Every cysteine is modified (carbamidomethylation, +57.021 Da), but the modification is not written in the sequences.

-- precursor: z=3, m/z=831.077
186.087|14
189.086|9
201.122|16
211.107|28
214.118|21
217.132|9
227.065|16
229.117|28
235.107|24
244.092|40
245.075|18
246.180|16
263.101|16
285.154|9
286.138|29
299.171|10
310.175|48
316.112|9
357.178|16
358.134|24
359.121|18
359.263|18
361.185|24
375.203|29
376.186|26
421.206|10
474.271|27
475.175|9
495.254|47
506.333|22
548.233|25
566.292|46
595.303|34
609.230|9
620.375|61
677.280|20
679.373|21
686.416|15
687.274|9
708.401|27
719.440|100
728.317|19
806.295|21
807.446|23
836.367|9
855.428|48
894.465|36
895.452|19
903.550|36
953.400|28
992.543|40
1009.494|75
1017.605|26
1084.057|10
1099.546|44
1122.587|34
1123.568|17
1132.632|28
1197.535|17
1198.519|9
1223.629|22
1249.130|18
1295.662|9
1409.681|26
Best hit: DQNVDGVLAAVDATIDSQIAGQYK
Confidence in the match: very likely, 90%
Other candidates: none
PTMs: none | Elemental formula: C106H171N29O40 | Monoisotopic mass: 2490.2238 Da | Intensity explained: 33% | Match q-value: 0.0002 | Measured neutral mass: 2490.209 Da
Fragment matches: 1009.49 y9, 310.18 y2, 495.25 y4, 566.29 y5, 244.09 b2, 894.47 y8, 1122.59 y10, 286.14 AVD internal, 211.11 y3-17(2+), 1409.68 y13, 358.13 b3, 1223.63 y11, 679.37 y6, 728.32 b7, 357.18 AAVD internal, 227.07 b2-17, 421.21 y3-17

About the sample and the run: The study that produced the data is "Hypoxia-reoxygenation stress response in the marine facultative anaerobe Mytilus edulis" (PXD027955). Source organism: Mytilus edulis. Sample details: material: digestive gland mitochondria; extract: phosphoprotein enrichment; treatment: hypoxia-reoxygenation (10 min anoxia, 15 min reoxygenation). The proteins underwent trypsin digestion. The mass spectrometer used for acquisition was Q Exactive.